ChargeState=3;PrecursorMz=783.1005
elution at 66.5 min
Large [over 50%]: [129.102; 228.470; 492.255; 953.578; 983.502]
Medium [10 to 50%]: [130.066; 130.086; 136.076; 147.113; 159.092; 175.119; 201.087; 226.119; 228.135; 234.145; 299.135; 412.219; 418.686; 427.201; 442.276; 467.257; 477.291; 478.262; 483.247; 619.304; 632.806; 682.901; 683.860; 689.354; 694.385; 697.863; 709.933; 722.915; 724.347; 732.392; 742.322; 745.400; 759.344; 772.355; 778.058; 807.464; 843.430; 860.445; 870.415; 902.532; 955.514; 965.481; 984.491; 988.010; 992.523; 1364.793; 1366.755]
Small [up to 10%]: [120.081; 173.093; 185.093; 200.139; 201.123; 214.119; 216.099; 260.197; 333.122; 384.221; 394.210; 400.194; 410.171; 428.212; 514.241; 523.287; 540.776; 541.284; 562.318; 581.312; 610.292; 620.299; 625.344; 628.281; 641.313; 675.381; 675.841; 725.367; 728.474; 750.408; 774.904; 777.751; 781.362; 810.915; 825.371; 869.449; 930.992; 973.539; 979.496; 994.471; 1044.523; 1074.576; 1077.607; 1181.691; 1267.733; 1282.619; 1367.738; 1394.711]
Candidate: [Acetyl]-SNRNNNKLPSNLPQLQNLIK
Match probability: 99%
Modifications: acetylation on the N-terminus
Chemical formula: C100H171N33O32
Intensity explained: 48%
Taxon: Homo sapiens
Fragment matches: 129.102 y1-H2O, 130.086 y1-NH3, 147.113 y1, 216.099 a2, 260.197 y2, 299.135 internal PSN, 400.194 b3, 412.219 internal LPSN, 427.201 b7-NH3²⁺, 477.291 y8²⁺, 483.247 b8-H2O²⁺, 492.255 b8²⁺, 514.241 b4, 540.776 b9²⁺, 628.281 b5, 632.806 b11-NH3²⁺, 641.313 b11²⁺, 682.901 y12²⁺, 689.354 b12-NH3²⁺, 694.385 internal PQLQNL, 697.863 b12²⁺, 728.474 y6, 742.322 b6, 870.415 b7, 930.992 b16²⁺, 953.578 y8, 955.514 a8, 965.481 b8-H2O, 979.496 b17-NH3²⁺, 983.502 b8, 988.010 b17²⁺, 1267.733 y11, 1364.793 y12, 1394.711 b12

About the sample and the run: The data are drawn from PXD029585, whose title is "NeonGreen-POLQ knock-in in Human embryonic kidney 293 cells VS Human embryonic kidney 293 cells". Sample from Homo sapiens. The sample: strain: HEK-293T; material: nuclear extract; extract: mNeonGreen-Trap immunoprecipitation. For digestion, trypsin was used. The instrument was Orbitrap Exploris 480, and the fragmentation method was HCD.